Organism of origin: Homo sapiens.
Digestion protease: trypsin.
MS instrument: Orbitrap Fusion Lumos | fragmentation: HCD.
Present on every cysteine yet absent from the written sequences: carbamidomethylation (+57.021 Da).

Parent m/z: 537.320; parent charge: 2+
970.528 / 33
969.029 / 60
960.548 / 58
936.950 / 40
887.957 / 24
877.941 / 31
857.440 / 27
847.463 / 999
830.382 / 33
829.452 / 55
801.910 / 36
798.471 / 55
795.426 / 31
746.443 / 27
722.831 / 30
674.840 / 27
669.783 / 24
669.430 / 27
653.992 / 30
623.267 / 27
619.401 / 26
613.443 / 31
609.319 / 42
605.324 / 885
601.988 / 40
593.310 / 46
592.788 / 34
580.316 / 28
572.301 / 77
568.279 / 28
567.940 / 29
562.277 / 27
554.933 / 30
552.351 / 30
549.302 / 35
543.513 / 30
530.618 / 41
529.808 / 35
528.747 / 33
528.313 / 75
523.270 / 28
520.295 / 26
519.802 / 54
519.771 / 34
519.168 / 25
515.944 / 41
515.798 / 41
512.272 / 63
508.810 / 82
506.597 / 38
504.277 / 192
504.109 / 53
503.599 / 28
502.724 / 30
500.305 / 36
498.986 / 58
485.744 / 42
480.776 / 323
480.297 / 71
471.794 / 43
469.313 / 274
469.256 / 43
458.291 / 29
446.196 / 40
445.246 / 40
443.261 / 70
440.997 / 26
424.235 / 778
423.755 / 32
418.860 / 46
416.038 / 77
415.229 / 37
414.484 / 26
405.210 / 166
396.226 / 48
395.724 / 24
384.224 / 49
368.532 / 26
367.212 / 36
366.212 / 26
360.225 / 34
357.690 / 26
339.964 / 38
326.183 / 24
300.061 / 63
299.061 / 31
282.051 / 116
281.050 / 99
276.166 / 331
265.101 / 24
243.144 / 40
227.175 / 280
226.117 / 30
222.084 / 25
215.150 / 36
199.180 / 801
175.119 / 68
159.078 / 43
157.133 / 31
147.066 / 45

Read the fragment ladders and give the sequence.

Precursor m/z 537.320 at 2+ works out to 1072.625 Da neutral mass.

The y-ion series, read from the C-terminus, with a start of 19.018 (water plus a proton):
y1 175.119: +156.101 = R
y2 276.166: +101.047 = T
y3 405.210: +129.044 = E
y4 504.277: +99.067 = V
y5 605.324: +101.047 = T
y? 847.463: +242.139 = a gap, perhaps E + L/I, or K + N
y? 960.548: +113.085 = L/I
Intact peptide (MH+) less the final y ion: 113.08 = L/I

b series, read from the N-terminus, starting from a proton (1.007):
b2 227.175: +226.168 = perhaps L/I + L/I
b? 469.313: +242.138 = a gap, perhaps E + L/I, or K + N
b? 669.430: +200.117 = a gap, perhaps L/I + S, or T + V
b? 798.471: +129.041 = E
Step from the last b ion to MH+ less water: 257.15 = a gap, perhaps E + K, or R + T

Sequence with mass gaps: LL<242.138>TVETR. Read L as L or I.

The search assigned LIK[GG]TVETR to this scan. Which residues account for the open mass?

- K[GG]: calculated 242.138, observed 242.138
Calculated mass 1072.624 Da; observed 1072.625 Da.

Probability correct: 99%
Identified fragments: 175.119 = y1, 276.166 = y2, 405.210 = y3, 504.277 = y4, 605.324 = y5, 847.463 = y6, 424.235 = y6^2+, 960.548 = y7, 480.776 = y7^2+, 227.175 = b2, 469.313 = b3, 669.430 = b5, 798.471 = b6, 829.452 = y6-H2O, 415.229 = y6-H2O^2+, 552.351 = b4-H2O, 199.180 = a2, 528.313 = precursor-H2O^2+, 443.261 = K[GG]TV internal, 572.301 = K[GG]TVE internal